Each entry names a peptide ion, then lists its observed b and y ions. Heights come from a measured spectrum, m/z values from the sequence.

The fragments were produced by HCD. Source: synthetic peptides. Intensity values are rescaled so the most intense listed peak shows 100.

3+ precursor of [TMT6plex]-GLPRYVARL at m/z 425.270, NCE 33
#1 132.102 / 9 y1
#2 229.658 / 2 y4++
#3 287.192 / 22 b1
#4 288.203 / 4 y2
#5 311.190 / 2 y5++
#6 327.218 / 45 b4++
#7 359.240 / 29 y3
#8 400.276 / 100 b2
#9 408.750 / 9 b5++
#10 437.767 / 10 y7++
#11 458.309 / 35 y4
#12 493.803 / 29 b7++
#13 494.309 / 15 y8++
#14 621.372 / 30 y5

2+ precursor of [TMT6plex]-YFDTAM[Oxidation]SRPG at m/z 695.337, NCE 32
#1 173.092 / 31 y2
#2 329.193 / 9 y3
#3 393.234 / 27 b1
#4 416.225 / 11 y4
#5 540.302 / 11 b2
#6 609.295 / 32 b8++
#7 634.298 / 4 y6
#8 655.329 / 100 b3
#9 657.821 / 3 b9++
#10 735.345 / 40 y7
#11 756.377 / 19 b4
#12 827.414 / 39 b5
#13 850.372 / 6 y8
#14 974.449 / 8 b6
#15 997.441 / 24 y9
#16 1061.481 / 3 b7

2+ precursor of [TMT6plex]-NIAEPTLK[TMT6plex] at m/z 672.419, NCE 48
#1 344.213 / 100 b1
#2 376.276 / 30 y1
#3 457.297 / 41 b2
#4 489.360 / 14 y2
#5 528.334 / 31 b3
#6 590.407 / 7 y3
#7 657.377 / 17 b4
#8 687.460 / 22 y4
#9 754.430 / 2 b5
#10 816.503 / 1 y5
#11 855.477 / 1 b6
#12 887.540 / 2 y6

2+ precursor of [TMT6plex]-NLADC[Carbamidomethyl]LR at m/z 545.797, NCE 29
#1 175.119 / 32 y1
#2 344.213 / 13 b1
#3 448.234 / 100 y3
#4 457.297 / 10 b2
#5 528.334 / 14 b3
#6 563.261 / 4 y4
#7 634.298 / 10 y5
#8 643.361 / 99 b4
#9 747.382 / 14 y6
#10 803.392 / 32 b5
#11 916.476 / 19 b6

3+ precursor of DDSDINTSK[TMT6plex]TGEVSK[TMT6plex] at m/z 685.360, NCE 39
#1 231.061 / 86 b2
#2 318.093 / 23 b3
#3 376.276 / 38 y1
#4 433.120 / 73 b4
#5 463.308 / 79 y2
#6 546.204 / 7 b5
#7 562.376 / 51 y3
#8 603.877 / 33 y7++
#9 647.393 / 67 y8++
#10 691.419 / 18 y4
#11 697.916 / 50 y9++
#12 748.440 / 36 y5
#13 754.938 / 100 y10++
#14 811.480 / 11 y11++
#15 849.488 / 29 y6
#16 868.993 / 4 y12++
#17 912.509 / 2 y13++

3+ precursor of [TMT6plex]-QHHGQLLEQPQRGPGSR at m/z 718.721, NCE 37
#1 175.119 / 55 y1
#2 262.151 / 3 y2
#3 316.677 / 19 b3++
#4 345.188 / 39 b4++
#5 358.229 / 90 b1
#6 409.217 / 100 b5++
#7 416.225 / 18 y4
#8 427.733 / 6 y8++
#9 465.759 / 42 b6++
#10 473.247 / 44 y5
#11 491.762 / 28 y9++
#12 495.288 / 69 b2
#13 522.301 / 8 b7++
#14 586.822 / 13 b8++
#15 632.347 / 21 b3
#16 650.852 / 4 b9++
#17 669.368 / 6 y12++
#18 689.368 / 13 b4
#19 761.908 / 26 y14++
#20 817.427 / 15 b5
#21 830.437 / 34 y15++
#22 854.459 / 6 y8
#23 898.967 / 21 y16++
#24 930.511 / 12 b6
#25 982.518 / 11 y9
#26 990.522 / 14 b16++
#27 1172.637 / 11 b8
#28 1522.808 / 6 y14

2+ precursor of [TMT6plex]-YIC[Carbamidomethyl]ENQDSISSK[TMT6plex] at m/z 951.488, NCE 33
#1 376.276 / 37 y1
#2 393.234 / 100 b1
#3 463.308 / 36 y2
#4 506.318 / 63 b2
#5 550.340 / 71 y3
#6 663.424 / 15 y4
#7 666.348 / 24 b3
#8 698.832 / 1 y10++
#9 750.456 / 89 y5
#10 795.391 / 31 b4
#11 865.483 / 23 y6
#12 909.434 / 19 b5
#13 993.541 / 12 y7
#14 1037.492 / 13 b6
#15 1107.584 / 22 y8
#16 1152.519 / 51 b7
#17 1236.627 / 12 y9
#18 1239.551 / 16 b8
#19 1352.635 / 14 b9
#20 1396.658 / 28 y10
#21 1439.667 / 8 b10
#22 1509.742 / 19 y11
#23 1526.699 / 3 b11

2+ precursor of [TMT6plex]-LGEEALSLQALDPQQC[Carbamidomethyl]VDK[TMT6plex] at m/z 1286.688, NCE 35
#1 343.254 / 11 b1
#2 376.276 / 50 y1
#3 400.276 / 4 b2
#4 491.303 / 13 y2
#5 529.318 / 11 b3
#6 590.371 / 9 y3
#7 658.361 / 20 b4
#8 729.398 / 27 b5
#9 750.402 / 11 y4
#10 842.482 / 25 b6
#11 878.460 / 11 y5
#12 929.514 / 24 b7
#13 1042.598 / 12 b8
#14 1103.572 / 100 y7
#15 1170.657 / 25 b9
#16 1218.599 / 15 y8
#17 1241.694 / 16 b10
#18 1331.683 / 7 y9
#19 1354.778 / 7 b11
#20 1402.720 / 7 y10
#21 1469.805 / 38 b12
#22 1730.894 / 3 y13